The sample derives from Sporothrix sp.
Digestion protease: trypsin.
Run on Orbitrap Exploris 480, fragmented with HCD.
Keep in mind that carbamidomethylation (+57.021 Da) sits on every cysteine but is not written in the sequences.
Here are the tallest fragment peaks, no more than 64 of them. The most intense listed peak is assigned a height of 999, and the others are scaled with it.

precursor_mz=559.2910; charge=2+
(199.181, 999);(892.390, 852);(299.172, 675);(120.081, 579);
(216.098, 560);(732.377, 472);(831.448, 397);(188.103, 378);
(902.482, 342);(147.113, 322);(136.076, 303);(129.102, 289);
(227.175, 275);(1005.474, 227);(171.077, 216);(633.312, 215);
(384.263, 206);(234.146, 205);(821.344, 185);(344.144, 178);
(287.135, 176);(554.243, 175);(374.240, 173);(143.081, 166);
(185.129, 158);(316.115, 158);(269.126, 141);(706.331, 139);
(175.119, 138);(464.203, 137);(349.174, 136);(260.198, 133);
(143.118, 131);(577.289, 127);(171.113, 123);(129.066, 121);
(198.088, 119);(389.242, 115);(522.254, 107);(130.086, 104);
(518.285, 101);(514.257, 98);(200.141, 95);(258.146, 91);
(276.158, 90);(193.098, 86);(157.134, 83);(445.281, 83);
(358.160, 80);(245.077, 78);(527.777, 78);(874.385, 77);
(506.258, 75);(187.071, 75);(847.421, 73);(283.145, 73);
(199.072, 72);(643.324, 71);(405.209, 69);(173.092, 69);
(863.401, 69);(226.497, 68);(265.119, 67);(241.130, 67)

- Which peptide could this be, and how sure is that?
  NTAVVDEIEK [99%]

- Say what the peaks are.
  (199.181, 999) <unassigned>;(892.390, 852) <unassigned>;(299.172, 675) <unassigned>;(120.081, 579) <unassigned>;
(216.098, 560) <b2>;(732.377, 472) <y6>;(831.448, 397) <y7>;(188.103, 378) <a2>;
(902.482, 342) <y8>;(147.113, 322) <y1>;(136.076, 303) <unassigned>;(129.102, 289) <y1-H2O>;
(227.175, 275) <unassigned>;(1005.474, 227) <unassigned>;(171.077, 216) <unassigned>;(633.312, 215) <y5>;
(384.263, 206) <unassigned>;(234.146, 205) <unassigned>;(821.344, 185) <unassigned>;(344.144, 178) <internal VDE>;
(287.135, 176) <b3>;(554.243, 175) <unassigned>;(374.240, 173) <unassigned>;(143.081, 166) <unassigned>;
(185.129, 158) <unassigned>;(316.115, 158) <unassigned>;(269.126, 141) <b3-H2O>;(706.331, 139) <unassigned>;
(175.119, 138) <unassigned>;(464.203, 137) <unassigned>;(349.174, 136) <unassigned>;(260.198, 133) <unassigned>;
(143.118, 131) <unassigned>;(577.289, 127) <unassigned>;(171.113, 123) <unassigned>;(129.066, 121) <unassigned>;
(198.088, 119) <b2-H2O>;(389.242, 115) <y3>;(522.254, 107) <unassigned>;(130.086, 104) <y1-NH3>;
(518.285, 101) <y4>;(514.257, 98) <unassigned>;(200.141, 95) <unassigned>;(258.146, 91) <y2-H2O>;
(276.158, 90) <y2>;(193.098, 86) <unassigned>;(157.134, 83) <unassigned>;(445.281, 83) <unassigned>;
(358.160, 80) <internal DEI>;(245.077, 78) <unassigned>;(527.777, 78) <unassigned>;(874.385, 77) <unassigned>;
(506.258, 75) <unassigned>;(187.071, 75) <unassigned>;(847.421, 73) <unassigned>;(283.145, 73) <unassigned>;
(199.072, 72) <b2-NH3>;(643.324, 71) <unassigned>;(405.209, 69) <unassigned>;(173.092, 69) <unassigned>;
(863.401, 69) <unassigned>;(226.497, 68) <unassigned>;(265.119, 67) <unassigned>;(241.130, 67) <unassigned>

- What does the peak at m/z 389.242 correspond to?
  m/z 389.242 is due to y3, that is, the last 3 residues (IEK), charge 1+.

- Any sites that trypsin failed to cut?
  Count: 0.

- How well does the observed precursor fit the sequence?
  m/z (calc) = 559.2904; error = +1.1 ppm.

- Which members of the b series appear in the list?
  b2 and b3.